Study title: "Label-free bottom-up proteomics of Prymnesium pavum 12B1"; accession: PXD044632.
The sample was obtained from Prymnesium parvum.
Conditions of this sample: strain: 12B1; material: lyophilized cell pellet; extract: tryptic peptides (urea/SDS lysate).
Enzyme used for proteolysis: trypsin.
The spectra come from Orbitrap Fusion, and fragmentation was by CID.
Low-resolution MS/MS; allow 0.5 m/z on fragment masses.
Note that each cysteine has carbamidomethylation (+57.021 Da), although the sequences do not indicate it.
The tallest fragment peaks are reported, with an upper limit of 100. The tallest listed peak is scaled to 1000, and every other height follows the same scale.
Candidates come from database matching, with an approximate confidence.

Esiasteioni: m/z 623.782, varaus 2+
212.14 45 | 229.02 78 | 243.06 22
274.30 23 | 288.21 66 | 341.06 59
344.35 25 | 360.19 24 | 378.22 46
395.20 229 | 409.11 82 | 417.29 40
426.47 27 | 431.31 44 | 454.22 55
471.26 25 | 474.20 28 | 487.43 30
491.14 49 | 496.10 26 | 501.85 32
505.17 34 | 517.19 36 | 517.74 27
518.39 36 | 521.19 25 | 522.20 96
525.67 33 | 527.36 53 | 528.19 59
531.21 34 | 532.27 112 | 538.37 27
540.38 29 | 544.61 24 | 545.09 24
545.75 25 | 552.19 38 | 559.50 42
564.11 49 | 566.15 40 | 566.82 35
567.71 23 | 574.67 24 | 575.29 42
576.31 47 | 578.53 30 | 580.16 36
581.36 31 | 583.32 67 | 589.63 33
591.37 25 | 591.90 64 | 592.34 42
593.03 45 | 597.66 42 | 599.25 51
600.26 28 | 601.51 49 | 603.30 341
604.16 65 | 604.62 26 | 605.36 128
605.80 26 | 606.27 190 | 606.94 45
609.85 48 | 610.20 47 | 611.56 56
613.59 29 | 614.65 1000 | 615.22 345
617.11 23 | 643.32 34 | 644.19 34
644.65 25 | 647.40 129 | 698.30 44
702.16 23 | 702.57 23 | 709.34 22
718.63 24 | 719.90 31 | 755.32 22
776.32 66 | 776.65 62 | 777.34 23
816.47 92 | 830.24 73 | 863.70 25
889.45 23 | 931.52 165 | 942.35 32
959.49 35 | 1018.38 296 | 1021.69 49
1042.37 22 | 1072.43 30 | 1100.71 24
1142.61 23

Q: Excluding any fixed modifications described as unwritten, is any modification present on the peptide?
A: No, none.

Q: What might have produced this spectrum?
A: NNSDNVADEIR
ID confidence: 99%
Runners-up: none in contention

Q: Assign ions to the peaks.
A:
212.14  b2-NH3
229.02  b2
409.11  y7 2+
417.29  y3
528.19  b5-NH3
532.27  y4
545.09  b5
603.30  y5
604.16  y5 isotope
614.65  precursor-H2O 2+
644.19  b6
698.30  b7-NH3
816.47  y7
830.24  b8
931.52  y8
942.35  b9-NH3
959.49  b9
1018.38  y9
1072.43  b10